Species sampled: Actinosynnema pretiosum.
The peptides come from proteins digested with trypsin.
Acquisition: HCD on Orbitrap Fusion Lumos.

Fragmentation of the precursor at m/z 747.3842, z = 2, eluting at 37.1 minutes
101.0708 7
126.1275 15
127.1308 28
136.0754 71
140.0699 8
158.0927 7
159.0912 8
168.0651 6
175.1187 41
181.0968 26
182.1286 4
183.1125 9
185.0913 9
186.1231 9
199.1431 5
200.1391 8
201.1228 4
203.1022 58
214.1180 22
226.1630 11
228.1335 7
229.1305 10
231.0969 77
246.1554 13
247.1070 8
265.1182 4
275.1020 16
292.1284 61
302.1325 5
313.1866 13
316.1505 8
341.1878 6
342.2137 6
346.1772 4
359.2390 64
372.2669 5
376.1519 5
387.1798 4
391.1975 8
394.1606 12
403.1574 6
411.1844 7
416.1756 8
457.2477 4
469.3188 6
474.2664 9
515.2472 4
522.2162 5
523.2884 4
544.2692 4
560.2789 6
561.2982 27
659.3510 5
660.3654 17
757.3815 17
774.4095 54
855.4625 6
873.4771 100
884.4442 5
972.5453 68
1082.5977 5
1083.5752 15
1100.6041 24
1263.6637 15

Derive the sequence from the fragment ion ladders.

Precursor record: m/z 747.3842 | charge 2+ | neutral mass 1492.754 Da.

y ions in order from the C-terminus, measured from water plus a proton (19.018):
y1 175.1187: +156.1009 = R
y2 246.1554: +71.0367 = A
y3 359.2390: +113.0836 = L/I
y4 474.2664: +115.0274 = D
y5 561.2982: +87.0318 = S
y6 660.3654: +99.0672 = V
y7 774.4095: +114.0441 = N
y8 873.4771: +99.0676 = V
y9 972.5453: +99.0682 = V
y10 1100.6041: +128.0588 = Q
y11 1263.6637: +163.0596 = Y
Whole peptide (MH+) minus the last y ion: 230.10 = a gap that fits E + T, or M + V (order open)

b ladder as read from the N-terminus, with a proton (1.007) as the base:
b2 231.0969: +230.0896 = a gap that fits E + T, or M + V (order open)
b3 394.1606: +163.0637 = Y
b4 522.2162: +128.0556 = Q

Sequence with mass gaps: (230.0896 Da)YQVVNVSDLAR. Each L may be isoleucine.

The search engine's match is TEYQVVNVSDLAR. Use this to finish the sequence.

TE accounts for the 230.0896 gap (calc. 230.090).
Calculated mass 1492.752 Da; observed 1492.754 Da.

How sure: near certain, 99%
Ion assignments: 101.0708 is Imm-Q, 136.0754 is Imm-Y, 158.0927 is y1-NH3, 175.1187 is y1, 186.1231 is internal-VN-CO, 199.1431 is internal-VV, 200.1391 is internal-QV-CO, 203.1022 is a2, 214.1180 is internal-VN, 228.1335 is internal-QV, 229.1305 is y2-NH3, 231.0969 is b2, 246.1554 is y2, 292.1284 is internal-YQ, 302.1325 is internal-VSD, 313.1866 is internal-VVN, 316.1505 is internal-SDL, 342.2137 is y3-NH3, 359.2390 is y3, 376.1519 is b3-H2O, 391.1975 is internal-YQV, 394.1606 is b3, 416.1756 is internal-NVSD, 474.2664 is y4, 522.2162 is b4, 544.2692 is y5-NH3, 561.2982 is y5, 660.3654 is y6, 757.3815 is y7-NH3, 774.4095 is y7, 855.4625 is y8-H2O, 873.4771 is y8, 972.5453 is y9, 1082.5977 is y10-H2O, 1083.5752 is y10-NH3, 1100.6041 is y10, 1263.6637 is y11